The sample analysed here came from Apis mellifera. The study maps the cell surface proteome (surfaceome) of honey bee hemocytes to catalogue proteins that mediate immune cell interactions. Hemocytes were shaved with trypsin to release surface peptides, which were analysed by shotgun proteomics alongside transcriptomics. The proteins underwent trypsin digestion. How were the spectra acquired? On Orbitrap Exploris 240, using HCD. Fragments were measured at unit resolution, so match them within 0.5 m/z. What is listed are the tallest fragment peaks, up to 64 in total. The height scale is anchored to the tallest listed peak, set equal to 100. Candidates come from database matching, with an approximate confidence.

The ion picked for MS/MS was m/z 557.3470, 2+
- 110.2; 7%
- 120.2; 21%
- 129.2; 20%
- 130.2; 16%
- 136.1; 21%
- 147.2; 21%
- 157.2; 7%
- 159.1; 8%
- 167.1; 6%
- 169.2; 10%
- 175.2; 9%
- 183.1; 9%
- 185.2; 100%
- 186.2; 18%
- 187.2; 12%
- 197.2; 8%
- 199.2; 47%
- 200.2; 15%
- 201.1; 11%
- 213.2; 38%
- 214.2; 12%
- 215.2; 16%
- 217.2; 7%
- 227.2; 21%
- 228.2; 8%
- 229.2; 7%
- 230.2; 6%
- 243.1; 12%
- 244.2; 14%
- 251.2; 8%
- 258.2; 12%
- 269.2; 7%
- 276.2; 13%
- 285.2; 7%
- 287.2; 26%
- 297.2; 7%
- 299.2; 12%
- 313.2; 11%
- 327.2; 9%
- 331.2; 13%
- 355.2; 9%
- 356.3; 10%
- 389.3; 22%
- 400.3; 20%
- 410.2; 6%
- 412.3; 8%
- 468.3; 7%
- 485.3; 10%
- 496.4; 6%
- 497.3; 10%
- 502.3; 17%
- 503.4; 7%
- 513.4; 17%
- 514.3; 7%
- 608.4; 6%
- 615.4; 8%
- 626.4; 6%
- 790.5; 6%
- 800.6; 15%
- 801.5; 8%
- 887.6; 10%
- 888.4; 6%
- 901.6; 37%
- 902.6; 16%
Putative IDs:
1. VLTGQILLEK (firm)
Mods: none; Backbone bonds with an ion: 7 of 9; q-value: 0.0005; Source protein: 26S proteasome non-ATPase regulatory subunit 13 (LOC409168, A0A7M7R5V2); Protein positions: 123-132; Species: Apis mellifera; Measured neutral mass: 1112.679 Da
Peaks accounted for:
- 110.2; 7% "none"
- 120.2; 21% "none"
- 129.2; 20% "y1-H2O"
- 130.2; 16% "none"
- 136.1; 21% "none"
- 147.2; 21% "y1"
- 157.2; 7% "none"
- 159.1; 8% "none"
- 167.1; 6% "none"
- 169.2; 10% "none"
- 175.2; 9% "none"
- 183.1; 9% "none"
- 185.2; 100% "a2"
- 186.2; 18% "none"
- 187.2; 12% "none"
- 197.2; 8% "none"
- 199.2; 47% "none"
- 200.2; 15% "none"
- 201.1; 11% "none"
- 213.2; 38% "b2"
- 214.2; 12% "none"
- 215.2; 16% "none"
- 217.2; 7% "none"
- 227.2; 21% "none"
- 228.2; 8% "none"
- 229.2; 7% "none"
- 230.2; 6% "none"
- 243.1; 12% "none"
- 244.2; 14% "none"
- 251.2; 8% "none"
- 258.2; 12% "y2-H2O"
- 269.2; 7% "none"
- 276.2; 13% "y2"
- 285.2; 7% "none"
- 287.2; 26% "none"
- 297.2; 7% "b3-NH3"
- 299.2; 12% "none"
- 313.2; 11% "none"
- 327.2; 9% "none"
- 331.2; 13% "none"
- 355.2; 9% "none"
- 356.3; 10% "none"
- 389.3; 22% "y3"
- 400.3; 20% "none"
- 410.2; 6% "none"
- 412.3; 8% "none"
- 468.3; 7% "none"
- 485.3; 10% "y4-NH3"
- 496.4; 6% "none"
- 497.3; 10% "none"
- 502.3; 17% "y4"
- 503.4; 7% "y4 isotope"
- 513.4; 17% "none"
- 514.3; 7% "none"
- 608.4; 6% "none"
- 615.4; 8% "y5"
- 626.4; 6% "none"
- 790.5; 6% "none"
- 800.6; 15% "y7"
- 801.5; 8% "y7 isotope"
- 887.6; 10% "none"
- 888.4; 6% "none"
- 901.6; 37% "y8"
- 902.6; 16% "y8 isotope"